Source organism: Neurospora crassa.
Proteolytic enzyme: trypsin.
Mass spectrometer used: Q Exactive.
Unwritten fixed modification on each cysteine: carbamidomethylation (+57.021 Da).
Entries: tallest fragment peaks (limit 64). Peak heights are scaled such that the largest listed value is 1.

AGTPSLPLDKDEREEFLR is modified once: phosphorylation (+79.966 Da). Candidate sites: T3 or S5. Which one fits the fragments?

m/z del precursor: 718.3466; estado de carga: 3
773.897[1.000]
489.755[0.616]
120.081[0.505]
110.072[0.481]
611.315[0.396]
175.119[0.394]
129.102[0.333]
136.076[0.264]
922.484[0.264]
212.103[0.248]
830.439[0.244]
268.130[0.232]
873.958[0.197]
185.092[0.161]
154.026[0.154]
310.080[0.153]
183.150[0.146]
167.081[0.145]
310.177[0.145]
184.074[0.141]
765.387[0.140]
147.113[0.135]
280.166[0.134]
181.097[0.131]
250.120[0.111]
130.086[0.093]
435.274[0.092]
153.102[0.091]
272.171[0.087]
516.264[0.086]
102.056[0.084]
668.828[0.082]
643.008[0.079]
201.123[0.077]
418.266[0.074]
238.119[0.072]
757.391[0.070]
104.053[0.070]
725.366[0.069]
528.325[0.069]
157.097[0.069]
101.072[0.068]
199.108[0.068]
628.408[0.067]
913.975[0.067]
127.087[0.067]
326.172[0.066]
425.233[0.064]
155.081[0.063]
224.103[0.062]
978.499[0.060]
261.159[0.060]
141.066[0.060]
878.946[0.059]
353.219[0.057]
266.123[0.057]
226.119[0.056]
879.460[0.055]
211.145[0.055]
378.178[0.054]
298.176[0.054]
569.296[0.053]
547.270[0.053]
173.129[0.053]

A fit to b3 at 310.080, y14^2 at 873.958 and y15^2 at 922.484 is obtained with T3 and not with S5. T3 bears the modification, and the peptide is AGT(+79.97)PSLPLDKDEREEFLR.

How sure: 99%
Fragment assignments:
- 175.12: y1
- 435.27: y3
- 425.23: y6^2
- 978.50: y7
- 489.76: y7^2
- 547.27: y8^2
- 611.32: y9^2
- 668.83: y10^2
- 725.37: y11^2
- 773.90: y12^2
- 830.44: y13^2
- 873.96: y14^2
- 922.48: y15^2
- 310.08: b3
- 765.39: y12-NH3^2
- 913.98: y15-NH3^2
- 212.10: b3-H3PO4
- 101.07: a2
- 157.10: int. PS-CO
- 167.08: int. PS-H2O
- 173.13: int. SL-CO
- 183.15: int. LP-CO
- 185.09: int. PS
- 201.12: int. SL
- 211.15: int. LP
- 261.16: int. FL
- 280.17: int. PSL-H2O
- 298.18: int. PSL
- 326.17: int. PLD
- 569.30: int. PLDKD
- 102.06: imm(E)
- 120.08: imm(F)